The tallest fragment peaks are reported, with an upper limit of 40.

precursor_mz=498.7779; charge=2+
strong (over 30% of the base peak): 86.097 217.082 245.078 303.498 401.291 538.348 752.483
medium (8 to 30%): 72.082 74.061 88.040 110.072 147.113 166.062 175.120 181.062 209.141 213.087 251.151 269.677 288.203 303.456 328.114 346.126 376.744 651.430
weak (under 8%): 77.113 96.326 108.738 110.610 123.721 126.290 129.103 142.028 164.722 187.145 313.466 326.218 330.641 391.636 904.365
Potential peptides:
1) DETIHILR	99%
PTMs: none | Monoisotopic mass: 995.5400 Da | Precursor error: +1.3 ppm | Share of listed intensity explained: 72% | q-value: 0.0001 | Source protein: tRNA (cytosine(34)-C(5))-methyltransferase (Nsun2, Q9W4M9) | Precursor neutral mass: 995.541 Da
Annotation:
- 175.120: y1
- 288.203: y2
- 401.291: y3
- 538.348: y4
- 269.677: y4^2+
- 651.430: y5
- 326.218: y5^2+
- 752.483: y6
- 376.744: y6^2+
- 245.078: b2
- 346.126: b3
- 328.114: b3-H2O
- 88.040: a1
- 217.082: a2
- 251.151: internal IH
- 74.061: imm T
- 86.097: imm L/I
- 110.072: imm H

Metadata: Taxon: Drosophila melanogaster. Conditions of this sample: material: cultured cells; medium: Schneider's Drosophila medium; time: 48 h. The digest was prepared with trypsin. Mass spectrometer Q Exactive HF, fragmentation HCD.